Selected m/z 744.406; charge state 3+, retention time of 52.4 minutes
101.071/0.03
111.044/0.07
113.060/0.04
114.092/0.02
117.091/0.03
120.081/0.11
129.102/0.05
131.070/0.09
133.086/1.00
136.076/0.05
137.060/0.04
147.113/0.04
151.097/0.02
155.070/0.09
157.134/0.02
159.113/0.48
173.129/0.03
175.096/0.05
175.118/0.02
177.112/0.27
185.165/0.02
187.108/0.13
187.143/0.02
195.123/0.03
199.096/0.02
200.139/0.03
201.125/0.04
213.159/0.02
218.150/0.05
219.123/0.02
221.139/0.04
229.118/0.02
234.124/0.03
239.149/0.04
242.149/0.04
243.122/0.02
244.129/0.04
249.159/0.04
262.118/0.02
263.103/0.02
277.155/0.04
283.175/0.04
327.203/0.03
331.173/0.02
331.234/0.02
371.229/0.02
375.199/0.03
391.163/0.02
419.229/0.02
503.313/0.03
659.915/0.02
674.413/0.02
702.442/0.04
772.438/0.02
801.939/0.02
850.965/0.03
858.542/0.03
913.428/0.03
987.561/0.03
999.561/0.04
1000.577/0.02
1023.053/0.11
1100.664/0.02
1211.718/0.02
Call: SVGSSLVEEDKLELATELLAK
Conf.: 99%
Elemental formula: C97H167N23O36
Matched intensity: 28%
Backbone bonds with an ion: 8 of 20
From protein: Phosphoglycerate kinase 1, chloroplastic (PGK1, Q9LD57)
Species: Arabidopsis thaliana
Observed mass: 2230.196 Da
Peptide ends: one end was not made by the enzyme
Order taken from the database: S1-V2, S4-L6, V7-K11, L12-A15, T16-L18
Peaks accounted for:
129.102	y1-H2O
147.113	y1
159.113	a2
187.108	b2
200.139	y2-H2O
201.125	y2-NH3
218.150	y2
244.129	b3
331.234	y3
371.229	internal-KLE
674.413	y6
850.965	y15²⁺
1023.053	y19²⁺
1100.664	y10
1211.718	y11-NH3

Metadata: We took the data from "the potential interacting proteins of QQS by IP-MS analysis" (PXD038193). The sample under study is from Arabidopsis thaliana. The sample: material: anthers; time: flower stage 12-15; genotype: QQS overexpression (35S:QQS-Flag); extract: anti-FLAG immunoprecipitation. Digestion was done with trypsin. The measurements used LTQ as the mass spectrometer and HCD for fragmentation.